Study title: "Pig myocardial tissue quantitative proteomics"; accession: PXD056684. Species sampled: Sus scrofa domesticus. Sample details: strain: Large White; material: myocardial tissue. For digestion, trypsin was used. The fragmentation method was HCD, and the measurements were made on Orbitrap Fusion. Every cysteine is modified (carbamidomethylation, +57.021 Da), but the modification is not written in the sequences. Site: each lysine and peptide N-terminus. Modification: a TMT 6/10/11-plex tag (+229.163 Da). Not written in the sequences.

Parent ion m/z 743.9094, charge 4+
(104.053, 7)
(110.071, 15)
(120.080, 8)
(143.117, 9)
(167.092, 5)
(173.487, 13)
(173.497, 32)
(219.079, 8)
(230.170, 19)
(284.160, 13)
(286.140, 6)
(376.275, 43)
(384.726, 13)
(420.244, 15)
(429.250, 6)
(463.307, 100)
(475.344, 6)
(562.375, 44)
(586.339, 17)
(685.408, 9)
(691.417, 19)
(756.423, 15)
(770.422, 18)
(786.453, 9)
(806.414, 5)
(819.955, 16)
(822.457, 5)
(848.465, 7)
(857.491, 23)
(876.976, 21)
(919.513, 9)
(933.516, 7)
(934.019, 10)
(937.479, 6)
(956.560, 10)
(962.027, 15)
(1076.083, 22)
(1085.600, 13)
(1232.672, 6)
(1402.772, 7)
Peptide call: LGADVTAVEFLGHVGGIGIDMEVSK
Probability: 99%
Modifications: only the fixed ones | Chemical formula: C127[13C]8H220N30[15N]2O40S | Matched intensity: 76% | Observed mass: 2971.608 Da | Residues the ladder does not order: L1-D4, L11-G12
Explained peaks: y1 376.275; y2 463.307; y3 562.375; y4 691.417; y5 822.457; y6 937.479; b4 586.339; b5 685.408; b6 786.453; b7 857.491; b8 956.560; b9 1085.600; b10 1232.672; b12 1402.772; b13++ 770.422; b14++ 819.955; b15++ 848.465; b16++ 876.976; b17++ 933.516; b18++ 962.027; b20++ 1076.083; internal ADV 286.140; immonium M 104.053; immonium H 110.071; immonium F 120.080; cleaved tag 230.170; b17++ isotope 934.019